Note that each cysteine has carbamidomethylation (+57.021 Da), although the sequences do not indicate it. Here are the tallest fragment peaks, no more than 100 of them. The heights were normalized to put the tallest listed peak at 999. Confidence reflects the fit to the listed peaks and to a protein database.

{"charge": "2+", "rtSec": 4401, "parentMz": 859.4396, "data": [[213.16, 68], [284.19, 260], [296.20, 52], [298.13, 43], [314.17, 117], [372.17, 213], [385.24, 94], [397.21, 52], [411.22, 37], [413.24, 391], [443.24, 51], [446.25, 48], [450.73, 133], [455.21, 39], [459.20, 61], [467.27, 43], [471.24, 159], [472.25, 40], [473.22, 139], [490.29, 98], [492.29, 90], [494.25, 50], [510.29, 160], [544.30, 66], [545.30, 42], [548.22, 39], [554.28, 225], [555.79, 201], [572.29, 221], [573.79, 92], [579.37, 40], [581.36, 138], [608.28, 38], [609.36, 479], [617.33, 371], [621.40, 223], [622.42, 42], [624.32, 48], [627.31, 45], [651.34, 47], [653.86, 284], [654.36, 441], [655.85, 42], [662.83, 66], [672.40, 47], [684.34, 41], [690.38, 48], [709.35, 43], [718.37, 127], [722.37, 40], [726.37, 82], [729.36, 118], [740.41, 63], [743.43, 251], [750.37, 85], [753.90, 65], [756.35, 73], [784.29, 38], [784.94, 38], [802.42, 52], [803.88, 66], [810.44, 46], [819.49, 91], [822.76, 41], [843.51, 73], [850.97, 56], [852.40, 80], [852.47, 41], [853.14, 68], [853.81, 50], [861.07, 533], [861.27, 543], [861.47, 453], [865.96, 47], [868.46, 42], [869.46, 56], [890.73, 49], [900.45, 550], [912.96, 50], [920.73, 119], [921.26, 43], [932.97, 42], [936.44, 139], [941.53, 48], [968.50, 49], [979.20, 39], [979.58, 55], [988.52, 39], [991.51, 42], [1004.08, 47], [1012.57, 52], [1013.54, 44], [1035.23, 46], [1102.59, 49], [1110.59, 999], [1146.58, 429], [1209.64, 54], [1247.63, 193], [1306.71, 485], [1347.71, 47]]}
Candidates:
1. IEEVTPLWEETMLK (90%)
Modified residues: none
Theoretical neutral mass: 1716.8644 Da
Mass error: +0.1 ppm
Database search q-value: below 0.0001
Source protein: WD repeat- and FYVE domain-containing protein 4 (WDFY4, Q6ZS81)
Residues: 2156-2169
Neutral mass: 1716.865 Da
Fragment ions:
b3: 372.17
a4: 443.24
b4: 471.24
y4: 492.29
b5-H2O: 554.28
b5: 572.29
y9++: 573.79
y10++: 624.32
b6-H2O: 651.34
y12-H2O++: 729.36
y6: 750.37
y7: 936.44
b8: 968.50
y9: 1146.58
y10: 1247.63
Likely co-fragmented peptide: VLAEPVPLPADPMELK (2+), giving b2 213.16, b3 284.19, b4 413.24, b5 510.29, b6 609.36, y5 617.33, b8 819.49, y8 900.45, y10 1110.59, y11 1209.64, y12 1306.71

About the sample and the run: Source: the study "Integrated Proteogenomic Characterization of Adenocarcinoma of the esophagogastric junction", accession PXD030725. Sample species: Homo sapiens. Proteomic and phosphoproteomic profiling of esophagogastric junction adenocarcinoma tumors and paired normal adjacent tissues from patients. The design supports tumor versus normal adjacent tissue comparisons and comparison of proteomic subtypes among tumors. Protease used: trypsin. Source instrument: autoflex.